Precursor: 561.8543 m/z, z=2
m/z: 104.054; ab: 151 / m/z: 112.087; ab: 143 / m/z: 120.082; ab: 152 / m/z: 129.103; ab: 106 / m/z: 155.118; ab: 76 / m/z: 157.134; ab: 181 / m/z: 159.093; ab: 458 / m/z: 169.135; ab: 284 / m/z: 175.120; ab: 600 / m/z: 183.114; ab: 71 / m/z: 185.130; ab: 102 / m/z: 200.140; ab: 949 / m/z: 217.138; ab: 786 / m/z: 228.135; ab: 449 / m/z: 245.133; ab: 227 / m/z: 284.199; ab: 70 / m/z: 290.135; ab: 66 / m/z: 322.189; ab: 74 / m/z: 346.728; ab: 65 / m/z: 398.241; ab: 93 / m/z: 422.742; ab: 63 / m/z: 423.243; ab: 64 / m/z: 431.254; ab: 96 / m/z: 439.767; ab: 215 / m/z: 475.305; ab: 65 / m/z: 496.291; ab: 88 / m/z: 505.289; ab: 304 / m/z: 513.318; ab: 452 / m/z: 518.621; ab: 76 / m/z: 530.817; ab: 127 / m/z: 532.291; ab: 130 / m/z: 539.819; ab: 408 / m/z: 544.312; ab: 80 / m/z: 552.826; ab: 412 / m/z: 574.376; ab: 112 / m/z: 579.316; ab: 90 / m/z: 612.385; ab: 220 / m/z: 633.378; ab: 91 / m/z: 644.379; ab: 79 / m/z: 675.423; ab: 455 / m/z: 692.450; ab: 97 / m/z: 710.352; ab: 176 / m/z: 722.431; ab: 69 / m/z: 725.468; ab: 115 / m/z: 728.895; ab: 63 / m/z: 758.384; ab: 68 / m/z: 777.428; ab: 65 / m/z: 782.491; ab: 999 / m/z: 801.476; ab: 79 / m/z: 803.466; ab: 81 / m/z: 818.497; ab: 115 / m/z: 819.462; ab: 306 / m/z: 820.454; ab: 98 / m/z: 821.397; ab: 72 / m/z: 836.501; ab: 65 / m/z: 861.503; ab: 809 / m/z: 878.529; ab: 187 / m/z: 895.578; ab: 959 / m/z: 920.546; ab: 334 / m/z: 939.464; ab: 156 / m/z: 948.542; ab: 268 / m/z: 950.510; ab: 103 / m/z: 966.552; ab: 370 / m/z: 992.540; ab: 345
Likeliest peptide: NIIGLVPIQR
Confidence: 99%
Also possible: none close
Formula: C51H91N15O13 | Error: +1.8 ppm | Share of listed intensity explained: 35% | Cleavages seen: 6 of 9 | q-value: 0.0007 | Order not fixed by the main ion series: N1-I2, P7-Q9
Assignments: imm. R-NH3 (112.087) | y1 (175.120) | a2 (200.140) | b2 (228.135) | IIG internal (284.199) | b4 (398.241) | y4-NH3 (496.291) | y4 (513.318) | y5 (612.385) | y6 (725.468) | y7 (782.491) | y8 (895.578)

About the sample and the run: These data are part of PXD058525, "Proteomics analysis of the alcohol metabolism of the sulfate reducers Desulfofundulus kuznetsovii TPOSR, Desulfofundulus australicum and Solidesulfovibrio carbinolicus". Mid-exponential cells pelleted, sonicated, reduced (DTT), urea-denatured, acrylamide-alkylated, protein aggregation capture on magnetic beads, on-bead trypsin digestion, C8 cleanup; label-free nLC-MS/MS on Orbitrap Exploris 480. Recorded for this sample: material: cells; genotype: wild type; treatment: electron donor: methanol; dose: 20 mM; medium: sulfate basal medium with cobalt and vitamin B12; time: mid-exponential phase. Proteins were cut into peptides with trypsin. How were the spectra acquired? On Orbitrap Exploris 480, using HCD.